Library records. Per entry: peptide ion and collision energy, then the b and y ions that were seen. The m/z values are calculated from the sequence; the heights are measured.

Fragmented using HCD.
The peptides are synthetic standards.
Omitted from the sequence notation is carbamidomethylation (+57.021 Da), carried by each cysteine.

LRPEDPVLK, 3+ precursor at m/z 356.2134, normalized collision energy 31
147.113 ... 76 y1
228.663 ... 100 y4²⁺
248.648 ... 10 b4²⁺
260.197 ... 89 y2
270.192 ... 66 b2
286.176 ... 4 y5²⁺
306.161 ... 20 b5²⁺
354.687 ... 13 b6²⁺
359.265 ... 27 y3
399.224 ... 17 y7²⁺
456.318 ... 95 y4
477.274 ... 16 y8²⁺
496.288 ... 45 b4
571.345 ... 9 y5
611.315 ... 100 b5
700.388 ... 8 y6
708.367 ... 8 b6
807.436 ... 3 b7

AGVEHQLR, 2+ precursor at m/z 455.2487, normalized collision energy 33
129.066 ... 4 b2
175.119 ... 61 y1
228.134 ... 16 b3
277.164 ... 52 y4²⁺
288.203 ... 40 y2
341.685 ... 1 y5²⁺
416.262 ... 32 y3
553.320 ... 100 y4

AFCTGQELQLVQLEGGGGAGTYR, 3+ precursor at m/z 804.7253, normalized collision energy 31
175.119 ... 27 y1
219.113 ... 3 b2
220.119 ... 1 y3²⁺
338.182 ... 6 y2
369.680 ... 2 y8²⁺
379.143 ... 14 b3
439.230 ... 1 y3
480.191 ... 3 b4
496.251 ... 11 y4
537.213 ... 2 b5
567.289 ... 9 y5
583.283 ... 9 y12²⁺
624.310 ... 12 y6
665.271 ... 10 b6
681.331 ... 9 y7
738.353 ... 24 y8
794.314 ... 9 b7
795.374 ... 100 y9
907.398 ... 11 b8
924.417 ... 39 y10
966.992 ... 6 y19²⁺
1035.456 ... 12 b9
1037.501 ... 22 y11
1097.531 ... 2 y21²⁺
1148.541 ... 16 b10
1165.560 ... 17 y12
1247.609 ... 1 b11
1264.628 ... 4 y13
1375.667 ... 2 b12
1377.712 ... 1 y14

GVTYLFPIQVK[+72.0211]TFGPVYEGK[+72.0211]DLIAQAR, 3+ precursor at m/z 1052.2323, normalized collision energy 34
157.097 ... 8 b2
175.119 ... 21 y1
246.156 ... 12 y2
258.145 ... 30 b3
374.215 ... 16 y3
421.208 ... 6 b4
445.252 ... 62 y4
534.292 ... 15 b5
558.336 ... 29 y5
671.420 ... 42 y6
681.361 ... 9 b6
786.447 ... 37 y7
986.563 ... 17 y8
1043.584 ... 100 y9
1172.627 ... 43 y10
1335.690 ... 62 y11
1434.759 ... 8 y12
1531.812 ... 37 y13
1588.833 ... 37 y14
1735.901 ... 13 y15
1836.949 ... 14 y16

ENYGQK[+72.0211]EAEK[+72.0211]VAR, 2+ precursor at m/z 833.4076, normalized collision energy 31
175.119 ... 40 y1
244.093 ... 76 b2
246.156 ... 59 y2
345.224 ... 37 y3
373.214 ... 1 y6²⁺
407.156 ... 8 b3
461.201 ... 1 b7²⁺
464.178 ... 8 b4
537.793 ... 7 y8²⁺
545.341 ... 39 y4
592.236 ... 8 b5
601.822 ... 6 y9²⁺
630.333 ... 4 y10²⁺
674.383 ... 33 y5
711.865 ... 7 y11²⁺
745.420 ... 76 y6
768.886 ... 1 y12²⁺
792.352 ... 4 b6
874.463 ... 100 y7
921.395 ... 1 b7
992.432 ... 1 b8
1074.579 ... 87 y8
1121.475 ... 1 b9
1202.638 ... 15 y9
1259.659 ... 64 y10
1422.722 ... 10 y11

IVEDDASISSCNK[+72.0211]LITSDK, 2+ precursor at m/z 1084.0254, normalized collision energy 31
147.113 ... 15 y1
213.160 ... 28 b2
262.140 ... 7 y2
342.202 ... 13 b3
349.172 ... 37 y3
450.219 ... 100 y4
457.229 ... 9 b4
563.304 ... 43 y5
572.256 ... 10 b5
643.293 ... 10 b6
676.388 ... 17 y6
730.325 ... 14 b7
762.882 ... 2 y13²⁺
843.409 ... 7 b8
855.914 ... 3 y15²⁺
876.504 ... 2 y7
930.441 ... 3 b9
990.547 ... 13 y8
1710.821 ... 2 y15

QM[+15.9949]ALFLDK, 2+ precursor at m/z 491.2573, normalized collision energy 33
147.113 ... 100 y1
262.140 ... 28 y2
276.101 ... 5 b2
375.224 ... 16 y3
522.292 ... 19 y4
635.376 ... 7 y5
706.413 ... 18 y6

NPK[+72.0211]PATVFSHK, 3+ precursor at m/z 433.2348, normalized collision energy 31
147.113 ... 57 y1
206.613 ... 1 b3²⁺
212.103 ... 4 b2
255.140 ... 17 b4²⁺
259.640 ... 25 y4²⁺
284.172 ... 47 y2
290.658 ... 2 b5²⁺
309.174 ... 16 y5²⁺
341.182 ... 13 b6²⁺
359.698 ... 7 y6²⁺
371.204 ... 67 y3
412.219 ... 57 b3
443.743 ... 36 y8²⁺
464.250 ... 2 b8²⁺
518.272 ... 100 y4
543.801 ... 4 y9²⁺
580.309 ... 9 b5
617.341 ... 37 y5
681.357 ... 13 b6
718.388 ... 13 y6
789.425 ... 5 y7
886.478 ... 15 y8
1014.525 ... 1 b9

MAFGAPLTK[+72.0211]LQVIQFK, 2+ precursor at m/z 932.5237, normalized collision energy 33
147.113 ... 11 y1
203.085 ... 34 b2
294.181 ... 42 y2
350.153 ... 11 b3
407.175 ... 19 b4
422.240 ... 26 y3
478.212 ... 10 b5
535.324 ... 33 y4
538.329 ... 2 y8²⁺
575.265 ... 1 b6
588.853 ... 3 y9²⁺
634.392 ... 25 y5
688.349 ... 1 b7
693.921 ... 26 y11²⁺
729.440 ... 2 y12²⁺
762.451 ... 30 y6
875.535 ... 40 y7
1075.651 ... 27 y8
1176.699 ... 43 y9
1230.655 ... 2 b11
1289.783 ... 13 y10
1386.836 ... 100 y11
1457.873 ... 5 y12
1514.894 ... 12 y13
1661.963 ... 2 y14

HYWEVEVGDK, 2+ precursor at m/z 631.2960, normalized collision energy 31
147.113 ... 41 y1
262.140 ... 17 y2
274.140 ... 12 y5²⁺
301.130 ... 100 b2
319.161 ... 33 y3
358.164 ... 3 b5²⁺
418.230 ... 34 y4
422.685 ... 1 b6²⁺
472.219 ... 3 b7²⁺
487.209 ... 9 b3
547.272 ... 18 y5
616.251 ... 10 b4
646.341 ... 19 y6
715.320 ... 10 b5
775.383 ... 18 y7
844.362 ... 14 b6
943.431 ... 9 b7
961.463 ... 61 y8
1000.452 ... 2 b8
1115.479 ... 2 b9
1124.526 ... 34 y9

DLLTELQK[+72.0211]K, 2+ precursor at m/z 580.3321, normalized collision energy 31
147.113 ... 17 y1
229.118 ... 59 b2
342.202 ... 6 b3
347.229 ... 18 y2
359.211 ... 1 y5²⁺
443.250 ... 4 b4
466.277 ... 2 y7²⁺
475.287 ... 9 y3
522.819 ... 1 y8²⁺
572.293 ... 7 b5
588.372 ... 19 y4
717.414 ... 25 y5
818.462 ... 100 y6
931.546 ... 19 y7